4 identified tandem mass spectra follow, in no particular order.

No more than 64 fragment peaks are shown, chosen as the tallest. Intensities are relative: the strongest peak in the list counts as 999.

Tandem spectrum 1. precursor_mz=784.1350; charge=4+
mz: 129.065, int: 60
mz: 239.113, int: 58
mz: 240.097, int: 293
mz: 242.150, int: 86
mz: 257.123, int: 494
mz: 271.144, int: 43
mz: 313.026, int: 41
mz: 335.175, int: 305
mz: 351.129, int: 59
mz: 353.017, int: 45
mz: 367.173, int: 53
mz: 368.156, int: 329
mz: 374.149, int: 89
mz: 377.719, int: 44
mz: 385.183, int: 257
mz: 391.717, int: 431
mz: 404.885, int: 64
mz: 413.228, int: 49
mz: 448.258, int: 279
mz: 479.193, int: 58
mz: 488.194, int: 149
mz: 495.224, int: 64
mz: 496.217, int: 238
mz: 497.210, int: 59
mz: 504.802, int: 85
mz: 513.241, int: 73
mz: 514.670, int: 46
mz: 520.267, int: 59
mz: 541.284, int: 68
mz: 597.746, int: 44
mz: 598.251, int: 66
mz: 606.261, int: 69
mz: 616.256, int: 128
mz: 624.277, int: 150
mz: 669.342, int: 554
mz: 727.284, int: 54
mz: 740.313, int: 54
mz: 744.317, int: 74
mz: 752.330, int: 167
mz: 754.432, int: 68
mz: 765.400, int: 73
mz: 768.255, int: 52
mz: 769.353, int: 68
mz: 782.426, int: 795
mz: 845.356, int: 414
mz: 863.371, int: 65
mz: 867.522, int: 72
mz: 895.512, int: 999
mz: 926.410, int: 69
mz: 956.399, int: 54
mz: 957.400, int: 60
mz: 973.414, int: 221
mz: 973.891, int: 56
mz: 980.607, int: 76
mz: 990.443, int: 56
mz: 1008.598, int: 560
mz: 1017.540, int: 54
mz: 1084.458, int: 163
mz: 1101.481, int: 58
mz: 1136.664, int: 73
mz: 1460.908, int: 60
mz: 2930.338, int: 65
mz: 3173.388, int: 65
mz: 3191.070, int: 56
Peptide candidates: {"RQQQQLLIQQQQQQQQQQTQQNHMS": "99%"}
Mass error: -3.9 ppm
Bond coverage: 14 of 24
Protein match: Protein lin-7 homolog A (LIN7A, O14910)
Species: Homo sapiens
Annotated peaks:
mz: 129.065, int: 60 unknown
mz: 239.113, int: 58 unknown
mz: 240.097, int: 293 unknown
mz: 242.150, int: 86 int. QL
mz: 257.123, int: 494 int. QQ
mz: 271.144, int: 43 b4 2+
mz: 313.026, int: 41 unknown
mz: 335.175, int: 305 b5 2+
mz: 351.129, int: 59 unknown
mz: 353.017, int: 45 unknown
mz: 367.173, int: 53 unknown
mz: 368.156, int: 329 unknown
mz: 374.149, int: 89 y3
mz: 377.719, int: 44 unknown
mz: 385.183, int: 257 int. QQQ
mz: 391.717, int: 431 b6 2+
mz: 404.885, int: 64 unknown
mz: 413.228, int: 49 b3
mz: 448.258, int: 279 b7 2+
mz: 479.193, int: 58 unknown
mz: 488.194, int: 149 y4
mz: 495.224, int: 64 unknown
mz: 496.217, int: 238 unknown
mz: 497.210, int: 59 unknown
mz: 504.802, int: 85 b8 2+
mz: 513.241, int: 73 int. QQQQ
mz: 514.670, int: 46 unknown
mz: 520.267, int: 59 unknown
mz: 541.284, int: 68 b4
mz: 597.746, int: 44 unknown
mz: 598.251, int: 66 unknown
mz: 606.261, int: 69 y10-H2O 2+
mz: 616.256, int: 128 y5
mz: 624.277, int: 150 unknown
mz: 669.342, int: 554 b5
mz: 727.284, int: 54 y6-NH3
mz: 740.313, int: 54 unknown
mz: 744.317, int: 74 y6
mz: 752.330, int: 167 unknown
mz: 754.432, int: 68 a6
mz: 765.400, int: 73 b6-NH3
mz: 768.255, int: 52 unknown
mz: 769.353, int: 68 unknown
mz: 782.426, int: 795 b6
mz: 845.356, int: 414 y7
mz: 863.371, int: 65 unknown
mz: 867.522, int: 72 a7
mz: 895.512, int: 999 b7
mz: 926.410, int: 69 y15-H2O 2+
mz: 956.399, int: 54 y8-NH3
mz: 957.400, int: 60 y8-NH3 iso1
mz: 973.414, int: 221 y8
mz: 973.891, int: 56 unknown
mz: 980.607, int: 76 a8
mz: 990.443, int: 56 y16-H2O 2+
mz: 1008.598, int: 560 b8
mz: 1017.540, int: 54 unknown
mz: 1084.458, int: 163 y9-NH3
mz: 1101.481, int: 58 y9
mz: 1136.664, int: 73 b9
mz: 1460.908, int: 60 unknown
mz: 2930.338, int: 65 unknown
mz: 3173.388, int: 65 unknown
mz: 3191.070, int: 56 unknown

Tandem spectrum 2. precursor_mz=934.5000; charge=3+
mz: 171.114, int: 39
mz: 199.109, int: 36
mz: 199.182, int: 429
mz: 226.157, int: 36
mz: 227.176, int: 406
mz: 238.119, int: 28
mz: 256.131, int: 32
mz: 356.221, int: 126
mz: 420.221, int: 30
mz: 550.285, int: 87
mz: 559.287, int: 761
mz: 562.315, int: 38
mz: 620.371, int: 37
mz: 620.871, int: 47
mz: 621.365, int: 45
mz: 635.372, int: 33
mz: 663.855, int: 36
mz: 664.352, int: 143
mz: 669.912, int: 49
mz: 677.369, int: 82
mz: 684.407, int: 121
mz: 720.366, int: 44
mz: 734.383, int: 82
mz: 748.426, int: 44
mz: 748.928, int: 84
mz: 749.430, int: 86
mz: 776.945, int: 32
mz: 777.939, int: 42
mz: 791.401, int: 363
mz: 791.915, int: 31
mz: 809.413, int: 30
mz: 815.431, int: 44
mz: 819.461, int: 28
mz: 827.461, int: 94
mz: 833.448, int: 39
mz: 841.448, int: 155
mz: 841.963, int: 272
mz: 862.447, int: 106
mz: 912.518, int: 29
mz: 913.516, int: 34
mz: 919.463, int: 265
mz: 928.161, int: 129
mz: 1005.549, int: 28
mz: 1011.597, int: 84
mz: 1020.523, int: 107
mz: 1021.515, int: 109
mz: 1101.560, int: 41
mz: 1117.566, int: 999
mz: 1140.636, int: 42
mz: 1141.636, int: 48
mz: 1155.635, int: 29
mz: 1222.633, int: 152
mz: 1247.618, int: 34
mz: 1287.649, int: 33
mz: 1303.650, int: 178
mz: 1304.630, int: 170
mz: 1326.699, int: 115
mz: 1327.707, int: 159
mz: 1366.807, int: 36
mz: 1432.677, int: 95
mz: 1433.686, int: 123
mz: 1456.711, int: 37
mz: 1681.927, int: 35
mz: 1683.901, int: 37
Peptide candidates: {"KKKAKSKETAGLVEGEPTGAGGGSLSASR": "90%"}
Mass error: -9.3 ppm
Bond coverage: 10 of 28
Protein match: PDZ domain-containing protein GIPC2 (GIPC2, Q8TF65)
Species: Homo sapiens
Annotated peaks:
mz: 171.114, int: 39 int. GL
mz: 199.109, int: 36 int. PT
mz: 199.182, int: 429 unknown
mz: 226.157, int: 36 unknown
mz: 227.176, int: 406 unknown
mz: 238.119, int: 28 int. PTG-H2O
mz: 256.131, int: 32 int. PTG
mz: 356.221, int: 126 unknown
mz: 420.221, int: 30 y4
mz: 550.285, int: 87 y13-H2O 2+
mz: 559.287, int: 761 y13 2+
mz: 562.315, int: 38 unknown
mz: 620.371, int: 37 unknown
mz: 620.871, int: 47 unknown
mz: 621.365, int: 45 unknown
mz: 635.372, int: 33 unknown
mz: 663.855, int: 36 unknown
mz: 664.352, int: 143 unknown
mz: 669.912, int: 49 unknown
mz: 677.369, int: 82 y7
mz: 684.407, int: 121 unknown
mz: 720.366, int: 44 unknown
mz: 734.383, int: 82 y8
mz: 748.426, int: 44 unknown
mz: 748.928, int: 84 unknown
mz: 749.430, int: 86 unknown
mz: 776.945, int: 32 unknown
mz: 777.939, int: 42 unknown
mz: 791.401, int: 363 y9
mz: 791.915, int: 31 unknown
mz: 809.413, int: 30 unknown
mz: 815.431, int: 44 unknown
mz: 819.461, int: 28 unknown
mz: 827.461, int: 94 unknown
mz: 833.448, int: 39 unknown
mz: 841.448, int: 155 unknown
mz: 841.963, int: 272 unknown
mz: 862.447, int: 106 y10
mz: 912.518, int: 29 unknown
mz: 913.516, int: 34 unknown
mz: 919.463, int: 265 y11
mz: 928.161, int: 129 unknown
mz: 1005.549, int: 28 unknown
mz: 1011.597, int: 84 unknown
mz: 1020.523, int: 107 y12
mz: 1021.515, int: 109 unknown
mz: 1101.560, int: 41 unknown
mz: 1117.566, int: 999 y13
mz: 1140.636, int: 42 unknown
mz: 1141.636, int: 48 unknown
mz: 1155.635, int: 29 unknown
mz: 1222.633, int: 152 unknown
mz: 1247.618, int: 34 unknown
mz: 1287.649, int: 33 unknown
mz: 1303.650, int: 178 y15
mz: 1304.630, int: 170 unknown
mz: 1326.699, int: 115 unknown
mz: 1327.707, int: 159 unknown
mz: 1366.807, int: 36 unknown
mz: 1432.677, int: 95 y16
mz: 1433.686, int: 123 y16 iso1
mz: 1456.711, int: 37 unknown
mz: 1681.927, int: 35 unknown
mz: 1683.901, int: 37 unknown

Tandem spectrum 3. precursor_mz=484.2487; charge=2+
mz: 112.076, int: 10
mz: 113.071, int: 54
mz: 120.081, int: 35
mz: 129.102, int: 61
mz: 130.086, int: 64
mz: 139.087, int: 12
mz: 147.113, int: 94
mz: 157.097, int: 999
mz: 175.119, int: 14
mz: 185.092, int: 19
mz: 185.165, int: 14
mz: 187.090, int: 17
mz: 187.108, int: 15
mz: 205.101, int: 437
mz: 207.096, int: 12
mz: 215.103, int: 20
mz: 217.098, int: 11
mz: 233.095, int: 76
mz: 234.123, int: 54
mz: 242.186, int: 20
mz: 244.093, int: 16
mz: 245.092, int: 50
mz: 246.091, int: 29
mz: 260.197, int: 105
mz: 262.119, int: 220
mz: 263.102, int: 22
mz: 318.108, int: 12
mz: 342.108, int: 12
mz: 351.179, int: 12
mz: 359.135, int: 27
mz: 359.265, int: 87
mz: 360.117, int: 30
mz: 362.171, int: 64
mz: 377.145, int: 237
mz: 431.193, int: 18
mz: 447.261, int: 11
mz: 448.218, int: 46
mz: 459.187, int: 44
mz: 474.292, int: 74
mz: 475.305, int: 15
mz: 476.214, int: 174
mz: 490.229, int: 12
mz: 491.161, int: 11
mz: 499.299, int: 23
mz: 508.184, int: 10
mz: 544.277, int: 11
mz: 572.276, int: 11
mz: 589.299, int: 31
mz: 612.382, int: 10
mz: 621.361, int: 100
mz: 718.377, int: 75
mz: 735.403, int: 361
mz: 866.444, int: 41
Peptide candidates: {"TMNFDVIK": "99%"}
Mass error: -1.7 ppm
Bond coverage: 7 of 7
Annotated peaks:
mz: 112.076, int: 10 unknown
mz: 113.071, int: 54 unknown
mz: 120.081, int: 35 immonium F
mz: 129.102, int: 61 y1-H2O
mz: 130.086, int: 64 y1-NH3
mz: 139.087, int: 12 unknown
mz: 147.113, int: 94 y1
mz: 157.097, int: 999 unknown
mz: 175.119, int: 14 unknown
mz: 185.092, int: 19 unknown
mz: 185.165, int: 14 unknown
mz: 187.090, int: 17 unknown
mz: 187.108, int: 15 unknown
mz: 205.101, int: 437 a2
mz: 207.096, int: 12 unknown
mz: 215.103, int: 20 unknown
mz: 217.098, int: 11 unknown
mz: 233.095, int: 76 b2
mz: 234.123, int: 54 unknown
mz: 242.186, int: 20 y2-H2O
mz: 244.093, int: 16 unknown
mz: 245.092, int: 50 unknown
mz: 246.091, int: 29 unknown
mz: 260.197, int: 105 y2
mz: 262.119, int: 220 unknown
mz: 263.102, int: 22 unknown
mz: 318.108, int: 12 unknown
mz: 342.108, int: 12 unknown
mz: 351.179, int: 12 unknown
mz: 359.135, int: 27 unknown
mz: 359.265, int: 87 y3
mz: 360.117, int: 30 unknown
mz: 362.171, int: 64 int. FDV
mz: 377.145, int: 237 int. NFD
mz: 431.193, int: 18 unknown
mz: 447.261, int: 11 unknown
mz: 448.218, int: 46 unknown
mz: 459.187, int: 44 unknown
mz: 474.292, int: 74 y4
mz: 475.305, int: 15 unknown
mz: 476.214, int: 174 int. NFDV
mz: 490.229, int: 12 unknown
mz: 491.161, int: 11 unknown
mz: 499.299, int: 23 unknown
mz: 508.184, int: 10 int. MNFD
mz: 544.277, int: 11 unknown
mz: 572.276, int: 11 unknown
mz: 589.299, int: 31 unknown
mz: 612.382, int: 10 unknown
mz: 621.361, int: 100 y5
mz: 718.377, int: 75 y6-NH3
mz: 735.403, int: 361 y6
mz: 866.444, int: 41 y7

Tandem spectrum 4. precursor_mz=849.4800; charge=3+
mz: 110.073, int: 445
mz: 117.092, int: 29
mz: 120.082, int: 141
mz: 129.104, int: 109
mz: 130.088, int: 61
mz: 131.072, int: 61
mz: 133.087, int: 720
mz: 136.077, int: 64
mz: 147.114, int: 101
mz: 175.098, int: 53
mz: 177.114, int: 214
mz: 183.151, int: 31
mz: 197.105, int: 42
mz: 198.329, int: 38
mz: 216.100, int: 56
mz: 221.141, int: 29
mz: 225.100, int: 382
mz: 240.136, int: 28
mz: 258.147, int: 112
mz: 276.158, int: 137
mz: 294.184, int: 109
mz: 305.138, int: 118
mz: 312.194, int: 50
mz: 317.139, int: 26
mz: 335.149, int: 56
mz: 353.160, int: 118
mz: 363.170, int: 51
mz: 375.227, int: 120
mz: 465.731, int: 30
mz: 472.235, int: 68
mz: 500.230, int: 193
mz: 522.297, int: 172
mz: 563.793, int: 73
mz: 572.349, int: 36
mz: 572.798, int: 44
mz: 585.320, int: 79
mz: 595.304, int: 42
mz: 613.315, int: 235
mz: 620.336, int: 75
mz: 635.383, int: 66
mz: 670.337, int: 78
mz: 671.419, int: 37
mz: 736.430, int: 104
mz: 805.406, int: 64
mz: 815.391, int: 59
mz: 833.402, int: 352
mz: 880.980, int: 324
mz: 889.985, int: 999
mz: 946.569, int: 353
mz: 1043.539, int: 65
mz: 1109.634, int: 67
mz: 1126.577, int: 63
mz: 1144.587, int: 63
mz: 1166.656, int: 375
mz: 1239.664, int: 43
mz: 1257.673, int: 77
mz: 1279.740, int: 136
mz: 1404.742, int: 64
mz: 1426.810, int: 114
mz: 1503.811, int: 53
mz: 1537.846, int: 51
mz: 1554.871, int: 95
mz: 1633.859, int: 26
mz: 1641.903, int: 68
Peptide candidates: {"[Acetyl]-KEIVKKHSQFIGYPITLFVEK": "85%", "none of these": "15%"}
Mass error: -5.0 ppm
Bond coverage: 14 of 20
Annotated peaks:
mz: 110.073, int: 445 immonium H
mz: 117.092, int: 29 unknown
mz: 120.082, int: 141 immonium F
mz: 129.104, int: 109 y1-H2O
mz: 130.088, int: 61 y1-NH3
mz: 131.072, int: 61 unknown
mz: 133.087, int: 720 unknown
mz: 136.077, int: 64 immonium Y
mz: 147.114, int: 101 y1
mz: 175.098, int: 53 unknown
mz: 177.114, int: 214 unknown
mz: 183.151, int: 31 unknown
mz: 197.105, int: 42 int. HS-CO
mz: 198.329, int: 38 unknown
mz: 216.100, int: 56 int. SQ
mz: 221.141, int: 29 unknown
mz: 225.100, int: 382 int. HS
mz: 240.136, int: 28 unknown
mz: 258.147, int: 112 y2-H2O
mz: 276.158, int: 137 y2
mz: 294.184, int: 109 unknown
mz: 305.138, int: 118 unknown
mz: 312.194, int: 50 b5-NH3 2+
mz: 317.139, int: 26 unknown
mz: 335.149, int: 56 int. HSQ-H2O
mz: 353.160, int: 118 int. HSQ
mz: 363.170, int: 51 int. SQF
mz: 375.227, int: 120 y3
mz: 465.731, int: 30 unknown
mz: 472.235, int: 68 unknown
mz: 500.230, int: 193 int. HSQF
mz: 522.297, int: 172 y4
mz: 563.793, int: 73 unknown
mz: 572.349, int: 36 int. PITLF
mz: 572.798, int: 44 unknown
mz: 585.320, int: 79 unknown
mz: 595.304, int: 42 unknown
mz: 613.315, int: 235 unknown
mz: 620.336, int: 75 unknown
mz: 635.383, int: 66 y5
mz: 670.337, int: 78 unknown
mz: 671.419, int: 37 int. PITLFV
mz: 736.430, int: 104 y6
mz: 805.406, int: 64 unknown
mz: 815.391, int: 59 unknown
mz: 833.402, int: 352 unknown
mz: 880.980, int: 324 y15-H2O 2+
mz: 889.985, int: 999 y15 2+
mz: 946.569, int: 353 y8
mz: 1043.539, int: 65 unknown
mz: 1109.634, int: 67 y9
mz: 1126.577, int: 63 unknown
mz: 1144.587, int: 63 unknown
mz: 1166.656, int: 375 y10
mz: 1239.664, int: 43 unknown
mz: 1257.673, int: 77 unknown
mz: 1279.740, int: 136 y11
mz: 1404.742, int: 64 unknown
mz: 1426.810, int: 114 y12
mz: 1503.811, int: 53 unknown
mz: 1537.846, int: 51 y13-NH3
mz: 1554.871, int: 95 y13
mz: 1633.859, int: 26 unknown
mz: 1641.903, int: 68 y14

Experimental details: The sample was taken from Homo sapiens. Tandem mass spectra were obtained by HCD.